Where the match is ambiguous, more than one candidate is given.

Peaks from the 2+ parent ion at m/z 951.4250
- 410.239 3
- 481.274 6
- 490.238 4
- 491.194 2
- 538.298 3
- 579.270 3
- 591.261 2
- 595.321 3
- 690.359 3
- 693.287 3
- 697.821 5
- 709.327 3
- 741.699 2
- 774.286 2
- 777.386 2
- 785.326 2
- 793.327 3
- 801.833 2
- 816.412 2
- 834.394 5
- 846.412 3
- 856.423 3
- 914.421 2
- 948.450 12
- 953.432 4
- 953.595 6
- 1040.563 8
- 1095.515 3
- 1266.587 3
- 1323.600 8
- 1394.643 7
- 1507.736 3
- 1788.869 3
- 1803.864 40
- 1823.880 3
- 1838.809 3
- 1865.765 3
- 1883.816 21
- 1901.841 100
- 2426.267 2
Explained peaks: 490.24 is y6 | 690.36 is y8 | 777.39 is y9 | 834.39 is y10 | 948.45 is y12 | 1095.52 is y13 | 1266.59 is y16 | 1323.60 is y17 | 1394.64 is y18 | 697.82 is y18(2+) | 1507.74 is y19 | 693.29 is b8 | 816.41 is y10-H2O | 914.42 is y22-NH3(2+) | 410.24 is b5-H3PO4 | 481.27 is b6-H3PO4 | 538.30 is b7-H3PO4 | 595.32 is b8-H3PO4 | 856.42 is b11-H3PO4 | 1901.84 is parent
Putative IDs:
1) GGS[Phospho]LLAGGGGFGGGSLSGGGGSR - 0.90
Modifications: phosphorylation on S3 | Chemical formula: C74H121N26O31P | Calculated mass: 1900.8429 Da | Precursor mass error: -3.9 ppm | Share of listed intensity explained: 61% | Cleavages seen: 11 of 22 | Organism: Homo sapiens | Neutral mass: 1900.835 Da

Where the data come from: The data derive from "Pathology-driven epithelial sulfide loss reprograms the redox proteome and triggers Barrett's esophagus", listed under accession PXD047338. The material is from Homo sapiens. Conditions of this sample: material: esophageal biopsy. Enzymatic digestion was performed using trypsin. Instrument | timsTOF Pro 2.